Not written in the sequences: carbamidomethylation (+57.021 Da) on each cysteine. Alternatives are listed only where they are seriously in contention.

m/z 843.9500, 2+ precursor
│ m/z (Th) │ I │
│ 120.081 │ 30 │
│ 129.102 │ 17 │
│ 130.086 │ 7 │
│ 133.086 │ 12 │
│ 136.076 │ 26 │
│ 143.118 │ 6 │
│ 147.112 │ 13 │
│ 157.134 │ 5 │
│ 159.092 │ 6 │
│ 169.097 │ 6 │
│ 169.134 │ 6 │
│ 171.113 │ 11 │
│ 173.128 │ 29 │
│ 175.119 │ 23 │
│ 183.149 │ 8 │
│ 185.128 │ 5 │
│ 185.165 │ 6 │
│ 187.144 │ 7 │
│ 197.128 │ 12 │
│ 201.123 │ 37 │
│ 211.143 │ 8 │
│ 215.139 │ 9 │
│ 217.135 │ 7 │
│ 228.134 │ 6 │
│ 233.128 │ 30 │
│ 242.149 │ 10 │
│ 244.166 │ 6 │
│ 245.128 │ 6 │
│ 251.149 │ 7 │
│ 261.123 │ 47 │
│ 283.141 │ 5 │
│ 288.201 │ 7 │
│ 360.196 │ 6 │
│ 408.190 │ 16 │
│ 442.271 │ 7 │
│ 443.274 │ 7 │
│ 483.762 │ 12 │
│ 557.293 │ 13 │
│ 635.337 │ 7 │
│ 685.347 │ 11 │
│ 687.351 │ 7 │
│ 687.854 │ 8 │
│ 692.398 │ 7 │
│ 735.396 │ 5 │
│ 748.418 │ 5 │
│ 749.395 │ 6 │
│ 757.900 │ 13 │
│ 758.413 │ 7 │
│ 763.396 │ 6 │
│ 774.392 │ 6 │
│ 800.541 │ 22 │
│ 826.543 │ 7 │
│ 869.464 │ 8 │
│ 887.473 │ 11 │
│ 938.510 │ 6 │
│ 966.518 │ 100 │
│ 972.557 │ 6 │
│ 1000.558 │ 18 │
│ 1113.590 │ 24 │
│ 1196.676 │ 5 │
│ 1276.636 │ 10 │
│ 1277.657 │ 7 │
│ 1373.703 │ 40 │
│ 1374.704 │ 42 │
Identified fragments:
y1 +R: 175.119
y2 +L: 288.201
y5 +MEH: 685.347
y7 +AI: 869.464
y8 +P: 966.518
y8^2+: 483.762
y9 +F: 1113.590
y9^2+: 557.293
y10 +Y: 1276.636
y11 +P: 1373.703
y11^2+: 687.351
b2 +SL: 201.123
a2: 173.128
AI-CO internal: 157.134
PA internal: 169.097
LP-CO internal: 183.149
AI internal: 185.128
LP internal: 211.143
FP-CO internal: 217.135
PY-CO internal: 233.128
FP internal: 245.128
HL internal: 251.149
PY internal: 261.123
PYF internal: 408.190
imm. F: 120.081
imm. Y: 136.076
y11^2+ isotope: 687.854
y11 isotope: 1374.704
Peptide: SLLPYFPAIMEHLR, probability 0.99
Mods: none; Elemental formula: C80H123N19O19S; Theoretical neutral mass: 1685.8963 Da; Precursor error: -6.4 ppm; Protein: Importin-4 (IPO4, Q8TEX9); Precursor neutral mass: 1685.885 Da; Order taken from the database: S1-L2, A8-I9, M10-H12

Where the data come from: Source species: Homo sapiens. Conditions of this sample: run type: fraction series; strain: HEK293; material: cells; dose: 250 µg peptide; fraction: 06. Fragmentation = HCD.